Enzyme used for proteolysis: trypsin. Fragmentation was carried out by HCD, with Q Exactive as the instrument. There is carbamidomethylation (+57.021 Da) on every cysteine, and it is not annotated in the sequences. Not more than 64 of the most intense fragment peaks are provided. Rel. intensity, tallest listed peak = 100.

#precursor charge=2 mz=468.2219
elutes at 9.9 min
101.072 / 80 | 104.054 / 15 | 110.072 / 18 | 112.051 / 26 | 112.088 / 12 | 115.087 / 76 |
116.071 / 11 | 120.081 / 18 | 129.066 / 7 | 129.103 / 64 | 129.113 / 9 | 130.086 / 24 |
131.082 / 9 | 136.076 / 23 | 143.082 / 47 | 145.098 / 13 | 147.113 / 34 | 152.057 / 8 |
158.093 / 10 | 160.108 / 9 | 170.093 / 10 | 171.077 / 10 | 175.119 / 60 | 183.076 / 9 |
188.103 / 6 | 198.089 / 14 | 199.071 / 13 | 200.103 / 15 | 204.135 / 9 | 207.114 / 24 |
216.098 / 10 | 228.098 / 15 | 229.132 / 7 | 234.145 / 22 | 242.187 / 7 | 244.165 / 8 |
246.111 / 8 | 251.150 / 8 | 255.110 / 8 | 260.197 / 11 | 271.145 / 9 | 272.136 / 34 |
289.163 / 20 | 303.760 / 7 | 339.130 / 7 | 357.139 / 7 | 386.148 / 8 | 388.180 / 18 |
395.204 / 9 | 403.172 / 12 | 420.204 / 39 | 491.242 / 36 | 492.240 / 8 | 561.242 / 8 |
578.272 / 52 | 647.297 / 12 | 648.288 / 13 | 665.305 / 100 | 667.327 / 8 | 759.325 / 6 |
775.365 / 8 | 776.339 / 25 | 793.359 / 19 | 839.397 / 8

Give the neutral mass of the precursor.
By the relation M = (m/z − 1.00728) × 2, M is 934.429 Da.

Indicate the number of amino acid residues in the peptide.
9 residues in total.

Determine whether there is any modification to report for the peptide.
Modifications to report: none.

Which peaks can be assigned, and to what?
y1 +R	175.119
y2 +N	289.163
y3 +M	420.204
y4 +A	491.242
y5 +S	578.272
y6 +S	665.305
y7 +Q	793.359
b2 +AA	143.082
y1-NH3	158.093
y2-NH3	272.136
y3-NH3	403.172
y5-NH3	561.242
y6-H2O	647.297
y7-NH3	776.339
y7-H2O 2+	388.180
a2	115.087
QS-CO internal	188.103
QS-H2O internal	198.089
AQ internal	200.103
QS internal	216.098
SSA-H2O internal	228.098
SSA internal	246.111
imm(Q)	101.072
imm(M)	104.054
imm(R-NH3)	112.088
imm(R)	129.113

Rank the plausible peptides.
#1 AAQSSAMNR	99%

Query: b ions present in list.
b2.

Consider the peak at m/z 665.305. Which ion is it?
At m/z 665.305 the ion is y6, which denotes the last 6 residues (SSAMNR), charge 1+.

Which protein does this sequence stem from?
Vesicle-fusing ATPase 1 (comt, P46461), residues 447 to 455.